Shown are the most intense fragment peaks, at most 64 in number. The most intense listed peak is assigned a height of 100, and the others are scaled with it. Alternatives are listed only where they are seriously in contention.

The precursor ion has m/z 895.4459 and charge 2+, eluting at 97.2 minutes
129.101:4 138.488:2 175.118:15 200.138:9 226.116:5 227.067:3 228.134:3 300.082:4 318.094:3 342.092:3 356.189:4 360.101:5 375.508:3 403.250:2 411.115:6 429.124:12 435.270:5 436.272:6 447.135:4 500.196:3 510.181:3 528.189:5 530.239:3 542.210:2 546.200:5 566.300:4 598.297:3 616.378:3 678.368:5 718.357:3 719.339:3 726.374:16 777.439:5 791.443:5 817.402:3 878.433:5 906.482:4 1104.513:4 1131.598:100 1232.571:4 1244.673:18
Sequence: EDDSVLPQEVSITTTR (confident, 99%)
Mods: none
Elemental formula: C74H124N20O31
Monoisotopic mass: 1788.8741 Da
Error: +1.7 ppm
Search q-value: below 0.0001
Neutral mass: 1788.877 Da
Marked peaks: 175.118 is y1; 678.368 is y6; 777.439 is y7; 906.482 is y8; 1131.598 is y10; 566.300 is y10^2; 1244.673 is y11; 360.101 is b3; 447.135 is b4; 546.200 is b5; 227.067 is b2-H2O; 342.092 is b3-H2O; 429.124 is b4-H2O; 528.189 is b5-H2O; 226.116 is internal PQ; 300.082 is internal DDS-H2O; 318.094 is internal DDS

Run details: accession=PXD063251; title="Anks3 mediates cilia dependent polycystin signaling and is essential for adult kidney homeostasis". The biological material was derived from Mus musculus. Recorded for this sample: strain: Pkd1 flox/flox; Pax8rtTA; TetOCre; material: primary kidney cell culture; extract: anti-Anks3 immunoprecipitate, 75 kDa gel band. Digestion protease: trypsin. Measured on Q Exactive Plus.